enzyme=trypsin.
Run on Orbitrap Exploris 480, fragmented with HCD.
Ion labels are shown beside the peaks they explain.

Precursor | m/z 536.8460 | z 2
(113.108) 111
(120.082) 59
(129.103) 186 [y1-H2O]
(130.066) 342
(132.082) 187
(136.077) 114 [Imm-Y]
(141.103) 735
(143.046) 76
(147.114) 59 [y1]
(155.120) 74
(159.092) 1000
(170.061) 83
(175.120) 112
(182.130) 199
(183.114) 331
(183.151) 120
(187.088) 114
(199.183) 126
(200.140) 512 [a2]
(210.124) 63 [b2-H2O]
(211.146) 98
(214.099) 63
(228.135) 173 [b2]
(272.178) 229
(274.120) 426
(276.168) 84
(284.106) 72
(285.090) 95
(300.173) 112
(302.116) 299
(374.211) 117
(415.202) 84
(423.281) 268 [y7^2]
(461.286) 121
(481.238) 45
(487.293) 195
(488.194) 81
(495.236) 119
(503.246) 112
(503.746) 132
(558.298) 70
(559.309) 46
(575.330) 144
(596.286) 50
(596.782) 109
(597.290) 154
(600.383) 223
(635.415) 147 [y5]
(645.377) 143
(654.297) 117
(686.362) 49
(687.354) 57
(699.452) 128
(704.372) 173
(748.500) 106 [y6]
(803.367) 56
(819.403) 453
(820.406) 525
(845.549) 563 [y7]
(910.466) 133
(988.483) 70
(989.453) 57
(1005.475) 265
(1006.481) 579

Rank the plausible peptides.
QVPLYLIVK
Probability: 95%
Probably co-isolated: IWDWWDENGKTR, charge 3, m/z 535.92; its peaks: 175.12 y1, 276.17 y2, 300.17 b2, 415.20 b3, 461.29 y4, 575.33 y5, 704.37 y6, 819.40 y7, 1005.48 y8